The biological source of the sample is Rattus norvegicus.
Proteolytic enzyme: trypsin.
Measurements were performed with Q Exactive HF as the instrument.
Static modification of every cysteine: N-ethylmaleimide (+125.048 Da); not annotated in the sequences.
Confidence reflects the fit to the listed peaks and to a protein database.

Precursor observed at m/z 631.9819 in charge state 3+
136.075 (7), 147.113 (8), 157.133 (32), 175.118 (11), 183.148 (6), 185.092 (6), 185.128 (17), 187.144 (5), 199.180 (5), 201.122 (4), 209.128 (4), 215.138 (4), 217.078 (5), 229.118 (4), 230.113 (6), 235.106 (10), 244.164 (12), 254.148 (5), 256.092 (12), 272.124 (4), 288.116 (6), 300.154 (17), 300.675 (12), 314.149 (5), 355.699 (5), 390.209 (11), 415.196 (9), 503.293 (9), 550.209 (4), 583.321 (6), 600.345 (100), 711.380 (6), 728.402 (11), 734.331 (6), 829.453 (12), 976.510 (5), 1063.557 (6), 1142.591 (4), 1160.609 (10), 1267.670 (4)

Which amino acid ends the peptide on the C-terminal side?
That is arginine (R).

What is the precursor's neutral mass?
1892.924 Da, from (m/z − 1.00728) × 3.

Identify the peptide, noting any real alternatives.
ALDFSEAPSFTQPLTNR (0.99)

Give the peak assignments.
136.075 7 unassigned
147.113 8 unassigned
157.133 32 a2+
175.118 11 y1+
183.148 6 unassigned
185.092 6 internal PS
185.128 17 b2+
187.144 5 internal LT-CO
199.180 5 unassigned
201.122 4 internal LD-CO
209.128 4 unassigned
215.138 4 internal LT
217.078 5 unassigned
229.118 4 internal LD
230.113 6 internal TQ
235.106 10 internal FS
244.164 12 unassigned
254.148 5 unassigned
256.092 12 unassigned
272.124 4 unassigned
288.116 6 internal SEA
300.154 17 b3+
300.675 12 y5++
314.149 5 unassigned
355.699 5 y6-H2O++
390.209 11 y3+
415.196 9 unassigned
503.293 9 y4+
550.209 4 unassigned
583.321 6 y5-NH3+
600.345 100 y5+
711.380 6 y6-NH3+
728.402 11 y6+
734.331 6 b7+
829.453 12 y7+
976.510 5 y8+
1063.557 6 y9+
1142.591 4 y10-H2O+
1160.609 10 y10+
1267.670 4 unassigned

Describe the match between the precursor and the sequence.
The error is -1.6 ppm, given a calculated m/z of 631.9829.

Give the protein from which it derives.
Myosin-binding protein C, cardiac-type (Mybpc3, P56741), residues 1174 to 1190.

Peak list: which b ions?
b2, b3 and b7.